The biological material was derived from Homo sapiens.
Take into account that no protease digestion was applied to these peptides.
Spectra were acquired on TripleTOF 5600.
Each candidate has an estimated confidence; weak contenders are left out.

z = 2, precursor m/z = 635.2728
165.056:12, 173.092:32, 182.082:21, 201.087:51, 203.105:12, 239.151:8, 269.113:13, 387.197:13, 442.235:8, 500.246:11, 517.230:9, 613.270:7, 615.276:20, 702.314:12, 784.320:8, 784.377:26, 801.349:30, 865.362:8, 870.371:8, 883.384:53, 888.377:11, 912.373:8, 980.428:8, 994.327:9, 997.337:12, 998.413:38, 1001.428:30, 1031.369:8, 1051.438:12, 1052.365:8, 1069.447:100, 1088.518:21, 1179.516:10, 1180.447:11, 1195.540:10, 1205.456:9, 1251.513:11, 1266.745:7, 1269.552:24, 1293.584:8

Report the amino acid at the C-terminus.
Y, tyrosine.

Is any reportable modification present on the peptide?
No, none.

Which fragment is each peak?
1069.447 (y9), 883.384 (y7), 201.087 (b2), 998.413 (y8), 173.092 (a2), 1001.428 (b9), 182.082 (y1), 269.113 (y2), 1051.438 (y9-18), 500.246 (int DVRE), 784.320 (y6), 865.362 (y7-18)

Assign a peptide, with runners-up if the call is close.
AEADVREDDSY 0.99

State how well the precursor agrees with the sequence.
Theoretical m/z 635.2651; mass error +12.1 ppm.

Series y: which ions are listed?
y1, y2, y6, y7, y8 and y9.

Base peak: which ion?
At m/z 1069.447: y9, corresponding to the last 9 residues (ADVREDDSY), charge 1+.